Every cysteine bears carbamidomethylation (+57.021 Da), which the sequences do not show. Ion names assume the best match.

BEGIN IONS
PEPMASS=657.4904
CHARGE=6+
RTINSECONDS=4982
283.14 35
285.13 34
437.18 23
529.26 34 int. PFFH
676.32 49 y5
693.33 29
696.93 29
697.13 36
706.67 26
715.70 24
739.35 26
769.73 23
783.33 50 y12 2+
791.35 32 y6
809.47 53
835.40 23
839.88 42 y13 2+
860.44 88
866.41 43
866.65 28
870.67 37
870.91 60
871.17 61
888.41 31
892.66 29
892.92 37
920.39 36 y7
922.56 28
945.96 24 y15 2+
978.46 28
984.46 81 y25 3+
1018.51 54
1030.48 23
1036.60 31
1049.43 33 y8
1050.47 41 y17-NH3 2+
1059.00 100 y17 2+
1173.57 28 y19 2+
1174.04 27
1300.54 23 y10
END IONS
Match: ILFSPFFHPGNSIHTQPEVILHQNHEEDNCVQR - 0.90
Modifications: only the fixed ones
Formula: C175H259N51O52S
Calculated mass: 3938.8911 Da
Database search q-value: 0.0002
From protein: Transcription factor ETV6 (ETV6, P41212)
Species: Homo sapiens
Precursor neutral mass: 3938.899 Da
Order taken from the database: I1-H8, P9-H14, T15-Q16, P17-E18, V19-I20, H22-Q23, N24-H25, N29-R33

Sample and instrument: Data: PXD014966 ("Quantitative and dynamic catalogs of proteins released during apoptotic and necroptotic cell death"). The sample originates from Homo sapiens. The study maps proteins released by human myeloid cells undergoing TNF-induced apoptosis or necroptosis using label-free proteomics in time-course experiments. These runs are total proteomes of cells treated with vehicle, a caspase inhibitor, or TNF plus a SMAC mimetic for 1 to 7 hours. Sample details: time: 7 h; method: label-free. Peptides were generated by digestion with trypsin. How were the ions fragmented? By HCD.